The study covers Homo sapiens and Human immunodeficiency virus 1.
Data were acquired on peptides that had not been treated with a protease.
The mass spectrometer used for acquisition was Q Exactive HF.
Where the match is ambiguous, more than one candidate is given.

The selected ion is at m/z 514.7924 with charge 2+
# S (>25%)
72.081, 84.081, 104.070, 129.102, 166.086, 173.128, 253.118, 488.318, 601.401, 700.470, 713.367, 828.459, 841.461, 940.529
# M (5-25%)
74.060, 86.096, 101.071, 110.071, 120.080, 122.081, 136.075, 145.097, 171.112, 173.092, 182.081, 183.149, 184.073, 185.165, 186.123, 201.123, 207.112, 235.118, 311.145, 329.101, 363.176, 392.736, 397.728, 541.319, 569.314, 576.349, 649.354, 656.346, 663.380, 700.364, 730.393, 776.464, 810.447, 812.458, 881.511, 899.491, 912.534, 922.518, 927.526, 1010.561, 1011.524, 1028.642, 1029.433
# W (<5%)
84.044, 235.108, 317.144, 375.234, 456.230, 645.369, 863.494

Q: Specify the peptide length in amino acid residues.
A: It has 9 residues.

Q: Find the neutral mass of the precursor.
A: The expression (m/z − 1.00728) × 2 evaluates to 1027.570 Da.

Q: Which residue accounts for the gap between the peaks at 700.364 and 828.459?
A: Observed 128.095, residue mass 128.095, matched to lysine (K).

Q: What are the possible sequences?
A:
1. TVKKFTASF	99%

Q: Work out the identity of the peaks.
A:
| m/z | ion |
|---|---|
| 72.081 | imm V |
| 74.060 | a1 |
| 84.081 | imm K-NH3 |
| 120.080 | imm F |
| 166.086 | y1 |
| 173.128 | a2 |
| 201.123 | b2 |
| 235.108 | y2-H2O |
| 253.118 | y2 |
| 700.364 | y6 |
| 776.464 | b7 |
| 810.447 | y7-H2O |
| 828.459 | y7 |
| 863.494 | b8 |
| 927.526 | y8 |